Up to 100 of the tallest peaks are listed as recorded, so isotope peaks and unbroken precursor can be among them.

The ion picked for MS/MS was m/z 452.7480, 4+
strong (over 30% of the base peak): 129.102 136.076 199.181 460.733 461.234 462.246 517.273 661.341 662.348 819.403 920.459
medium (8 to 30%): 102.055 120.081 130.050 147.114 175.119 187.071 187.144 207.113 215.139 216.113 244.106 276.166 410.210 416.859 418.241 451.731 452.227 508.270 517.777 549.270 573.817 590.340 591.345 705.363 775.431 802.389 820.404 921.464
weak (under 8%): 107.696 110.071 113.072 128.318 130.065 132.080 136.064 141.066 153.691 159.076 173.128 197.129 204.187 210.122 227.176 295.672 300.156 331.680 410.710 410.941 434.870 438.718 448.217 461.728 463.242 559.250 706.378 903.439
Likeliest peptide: LKAYGELITNDKWTR
Match confidence: almost certain
Matched intensity: 66%
Bond coverage: 9 of 14
From protein: Mitochondrial import inner membrane translocase subunit TIM21 (TIM21, P53220)
Location: 138-152
Protein's organism: Saccharomyces cerevisiae
Observed mass: 1806.963 Da
Order taken from the database: L1-E6
Labelled peaks: 102.06 immonium E, 136.08 immonium Y, 159.08 internal GE-CO, 175.12 y1, 187.07 internal GE, 187.14 internal IT-CO, 197.13 internal IT-H2O, 199.18 internal LI-CO, 215.14 internal IT, 227.18 internal LI, 276.17 y2, 295.67 y4++, 300.16 internal GEL, 331.68 b6++, 410.21 y6++, 410.71 y6++ 13C, 460.73 y7++, 461.23 y7++ 13C, 462.25 y3, 508.27 y8-H2O++, 517.27 y8++, 517.78 y8++ 13C, 573.82 y9++, 590.34 y4, 591.35 y4 13C, 705.36 y5, 775.43 b7, 802.39 y6-NH3, 819.40 y6, 820.40 y6 13C, 903.44 y7-NH3, 920.46 y7, 921.46 y7 13C

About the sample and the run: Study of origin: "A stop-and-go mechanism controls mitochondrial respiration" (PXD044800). Source organism: Saccharomyces cerevisiae. Experimental condition: material: mitochondria. Digested with trypsin. Measured on Orbitrap Exploris 480.